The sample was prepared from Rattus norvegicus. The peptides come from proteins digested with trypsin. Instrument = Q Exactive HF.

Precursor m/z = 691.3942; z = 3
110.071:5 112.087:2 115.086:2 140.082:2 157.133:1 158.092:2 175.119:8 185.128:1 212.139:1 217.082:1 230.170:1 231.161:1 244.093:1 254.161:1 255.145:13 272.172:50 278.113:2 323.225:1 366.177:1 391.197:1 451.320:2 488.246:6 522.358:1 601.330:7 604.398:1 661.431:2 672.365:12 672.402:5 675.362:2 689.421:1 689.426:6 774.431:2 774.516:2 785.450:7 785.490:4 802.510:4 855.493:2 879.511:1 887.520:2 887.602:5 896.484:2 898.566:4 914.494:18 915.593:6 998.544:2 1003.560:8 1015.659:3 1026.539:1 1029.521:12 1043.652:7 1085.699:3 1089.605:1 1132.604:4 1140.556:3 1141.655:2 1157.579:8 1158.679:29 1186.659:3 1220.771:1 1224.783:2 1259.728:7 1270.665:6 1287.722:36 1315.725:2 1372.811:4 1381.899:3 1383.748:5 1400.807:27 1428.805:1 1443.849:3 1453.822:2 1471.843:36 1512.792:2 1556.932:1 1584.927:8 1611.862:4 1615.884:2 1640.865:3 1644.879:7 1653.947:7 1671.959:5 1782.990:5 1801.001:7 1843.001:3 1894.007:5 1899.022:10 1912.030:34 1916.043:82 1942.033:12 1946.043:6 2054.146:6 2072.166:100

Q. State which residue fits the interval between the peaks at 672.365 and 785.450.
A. The gap amounts to 113.085; the matching residue is leucine or isoleucine (L/I) at residue mass 113.084.

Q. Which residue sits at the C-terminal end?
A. Arginine (R)

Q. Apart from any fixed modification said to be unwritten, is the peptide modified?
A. The answer is yes: a TMTpro tag on the N-terminus.

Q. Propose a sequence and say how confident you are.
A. [TMTpro]-RVELLQDELALSEPR (0.99)

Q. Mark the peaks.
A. immonium R-NH3 = 112.087, LA-CO internal = 157.133, y1-NH3 = 158.092, y1 = 175.119, LA internal = 185.128, SE internal = 217.082, b1^2+ = 231.161, QD internal = 244.093, y2-H2O = 254.161, y2-NH3 = 255.145, y2 = 272.172, y4 = 488.246, y5 = 601.330, a3 = 661.431, y6 = 672.365, b3-NH3 = 672.402, b3 = 689.426, a4 = 774.516, y7 = 785.450, b4-NH3 = 785.490, b4 = 802.510, a5 = 887.602, y8-H2O = 896.484, b5-NH3 = 898.566, y8 = 914.494, b5 = 915.593, a6 = 1015.659, y9 = 1029.521, b6 = 1043.652, y10-NH3 = 1140.556, b7-NH3 = 1141.655, y10 = 1157.579, b7 = 1158.679, a8 = 1259.728, y11 = 1270.665, b8 = 1287.722, a9 = 1372.811, y12 = 1383.748, b9 = 1400.807, a10 = 1443.849, b10-H2O = 1453.822, b10 = 1471.843, y13 = 1512.792, a11 = 1556.932, b11 = 1584.927, y14 = 1611.862, b12-H2O = 1653.947, b12 = 1671.959, b13-H2O = 1782.990, b13 = 1801.001, p = 2072.166

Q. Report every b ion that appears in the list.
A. b1, b3, b4, b5, b6, b7, b8, b9, b10, b11, b12 and b13.

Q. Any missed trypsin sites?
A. The count is 1, after R1.

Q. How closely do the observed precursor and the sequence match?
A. The calculated value is m/z 691.3939, and the resulting error is +0.5 ppm.

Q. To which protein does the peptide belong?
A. Protein phosphatase 1 regulatory subunit 21 (Ppp1r21, F1LYZ8), residues 72 to 86 (shared; other genes: 1).